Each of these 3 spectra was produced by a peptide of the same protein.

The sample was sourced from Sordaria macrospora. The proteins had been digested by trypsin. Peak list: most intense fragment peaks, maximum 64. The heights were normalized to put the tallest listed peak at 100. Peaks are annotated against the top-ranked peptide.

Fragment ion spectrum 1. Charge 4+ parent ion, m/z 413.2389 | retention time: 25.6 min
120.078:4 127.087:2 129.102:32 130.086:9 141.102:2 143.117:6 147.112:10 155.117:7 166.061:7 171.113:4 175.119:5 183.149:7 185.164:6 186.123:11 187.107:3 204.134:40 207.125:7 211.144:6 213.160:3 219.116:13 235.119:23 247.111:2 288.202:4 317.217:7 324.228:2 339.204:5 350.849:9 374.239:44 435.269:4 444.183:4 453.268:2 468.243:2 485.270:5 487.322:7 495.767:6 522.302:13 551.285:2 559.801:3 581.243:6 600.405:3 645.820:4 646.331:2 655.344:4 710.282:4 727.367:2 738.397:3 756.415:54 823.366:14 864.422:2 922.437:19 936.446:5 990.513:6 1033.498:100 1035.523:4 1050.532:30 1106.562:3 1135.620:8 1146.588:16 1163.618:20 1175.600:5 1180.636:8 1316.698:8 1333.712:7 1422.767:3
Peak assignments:
129.10 → y(1)-18
130.09 → y(1)-17
143.12 → internal LG-28
147.11 → y(1)
171.11 → internal LG
185.16 → internal VL-28
186.12 → y(2)-18
187.11 → y(2)-17
204.13 → y(2)
211.14 → b(2)-17
213.16 → internal VL
317.22 → y(3)
324.23 → b(3)-17
350.85 → b(9)(3+)
374.24 → y(4)
444.18 → internal GRDD
453.27 → b(4)-17
485.27 → y(9)-17(2+)
487.32 → y(5)
600.41 → y(6)
655.34 → y(12)(2+)
1033.50 → b(9)-17
1050.53 → b(9)
1135.62 → a(10)
1146.59 → b(10)-17
1163.62 → b(10)
1180.64 → y(11)
1316.70 → b(12)-17
1333.71 → b(12)
1422.77 → y(13)
Top candidate: KVLEHGRDDLLGLGK
Match confidence: 99%
Another precursor seems to contribute: M[Oxidation]VIDGQPHPHSFLR (4+), giving y(1) 175.12, b(2) 247.11, y(2) 288.20, y(3) 435.27, y(4) 522.30, y(6) 756.42, y(10) 1175.60

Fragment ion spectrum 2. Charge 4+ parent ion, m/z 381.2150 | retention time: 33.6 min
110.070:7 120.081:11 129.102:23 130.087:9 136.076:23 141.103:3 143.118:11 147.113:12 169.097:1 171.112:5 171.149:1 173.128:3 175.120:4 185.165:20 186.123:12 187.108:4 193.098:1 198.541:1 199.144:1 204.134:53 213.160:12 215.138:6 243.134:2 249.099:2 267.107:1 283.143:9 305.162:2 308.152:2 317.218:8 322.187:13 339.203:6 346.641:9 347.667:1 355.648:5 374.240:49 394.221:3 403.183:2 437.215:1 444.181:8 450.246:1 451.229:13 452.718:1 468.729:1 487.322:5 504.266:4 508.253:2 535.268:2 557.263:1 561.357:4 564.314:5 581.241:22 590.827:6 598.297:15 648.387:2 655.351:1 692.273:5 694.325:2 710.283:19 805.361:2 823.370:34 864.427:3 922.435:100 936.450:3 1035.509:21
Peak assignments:
110.07 → Imm-H
129.10 → y(1)-18
130.09 → y(1)-17
143.12 → internal LG-28
147.11 → y(1)
171.11 → internal LG
185.17 → a(2)
186.12 → y(2)-18
187.11 → y(2)-17
204.13 → y(2)
213.16 → b(2)
215.14 → internal LE-28
243.13 → internal LE
249.10 → internal EH-18
267.11 → internal EH
308.15 → b(8)(3+)
317.22 → y(3)
374.24 → y(4)
394.22 → y(11)(3+)
437.22 → internal LEHG
444.18 → internal GRDD
452.72 → b(8)-18(2+)
487.32 → y(5)
590.83 → y(11)(2+)
655.35 → y(12)(2+)
922.44 → b(8)
1035.51 → b(9)
Top candidate: VLEHGRDDLLGLGK
Match confidence: 99%

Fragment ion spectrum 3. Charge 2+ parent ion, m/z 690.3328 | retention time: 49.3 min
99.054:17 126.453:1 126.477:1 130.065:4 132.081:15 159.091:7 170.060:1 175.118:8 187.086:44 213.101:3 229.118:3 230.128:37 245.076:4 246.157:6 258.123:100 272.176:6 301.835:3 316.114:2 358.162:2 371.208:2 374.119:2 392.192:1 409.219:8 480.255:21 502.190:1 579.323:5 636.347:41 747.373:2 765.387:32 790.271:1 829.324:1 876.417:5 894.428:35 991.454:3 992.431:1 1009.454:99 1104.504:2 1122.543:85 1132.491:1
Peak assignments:
159.09 → Imm-W
175.12 → y(1)
229.12 → internal ID
230.13 → a(2)
245.08 → internal DE
246.16 → y(2)
258.12 → b(2)
316.11 → internal EEG
358.16 → internal IDE
371.21 → b(3)
374.12 → internal DEE
392.19 → y(3)-17
409.22 → y(3)
480.26 → y(4)
579.32 → y(5)
636.35 → y(6)
747.37 → y(7)-18
765.39 → y(7)
876.42 → y(8)-18
894.43 → y(8)
991.45 → y(9)-18
992.43 → y(9)-17
1009.45 → y(9)
1122.54 → y(10)
Top candidate: AWIDEEGVAYAR
Match confidence: 99%

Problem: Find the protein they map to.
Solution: L-asparaginase (SMACR_03341, A0A8S8ZIP1).

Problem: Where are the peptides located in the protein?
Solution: KVLEHGRDDLLGLGK (137-151), VLEHGRDDLLGLGK (138-151), AWIDEEGVAYAR (438-449).

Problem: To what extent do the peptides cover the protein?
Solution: 27 of 489 residues, which is 6%.